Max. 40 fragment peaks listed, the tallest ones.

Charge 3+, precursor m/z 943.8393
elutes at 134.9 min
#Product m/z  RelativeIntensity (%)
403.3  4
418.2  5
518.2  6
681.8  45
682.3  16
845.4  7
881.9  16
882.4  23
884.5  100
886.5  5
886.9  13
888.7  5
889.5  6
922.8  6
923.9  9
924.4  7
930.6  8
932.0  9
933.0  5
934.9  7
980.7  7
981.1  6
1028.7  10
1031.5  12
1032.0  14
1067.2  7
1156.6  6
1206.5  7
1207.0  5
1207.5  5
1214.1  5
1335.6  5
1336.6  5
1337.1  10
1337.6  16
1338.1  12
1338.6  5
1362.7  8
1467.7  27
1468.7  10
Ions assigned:
403.3	y3
518.2	y4
1362.7	y9
681.8	y9^2
1206.5	y18^2
418.2	b1
845.4	b5
1467.7	b10
1156.6	b15^2
1214.1	b16^2
1468.7	b10 iso1
First choice: [TMTpro]-LAWGLC[Carbamidomethyl]FLSDPISK[TMTpro]DDVER (0.90)
Chemical formula: C115[13C]14H203N27[15N]4O37S
Mass error: -2.4 ppm
Bonds covered: 5 of 18
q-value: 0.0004
Source protein: TraB domain-containing protein (TRABD, Q9H4I3)
Protein positions: 212-230
Taxon: Homo sapiens
Residues whose order the peaks leave open: A2-L5, C6-D10, P11-D15, V17-R19

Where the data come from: The sample comes from Homo sapiens. Conditions of this sample: strain: Ramos; material: cells; extract: streptavidin enrichment of probe-labelled proteins (protein-directed ABPP); method: TMT multiplex, MS3, Orbitrap; multiplexed conditions: DMSO or competitors FWG-1A, FWG-1B, FWG-2A, FWG-2B (50 µM, 3 h) followed by alkyne probes FWG-3A, FWG-3B, FWG-4A, FWG-4B (10 µM, 1 h); fraction: 10. Digest: trypsin. Method used for fragmentation: CID. MS2 resolution: low (0.5 m/z tolerance).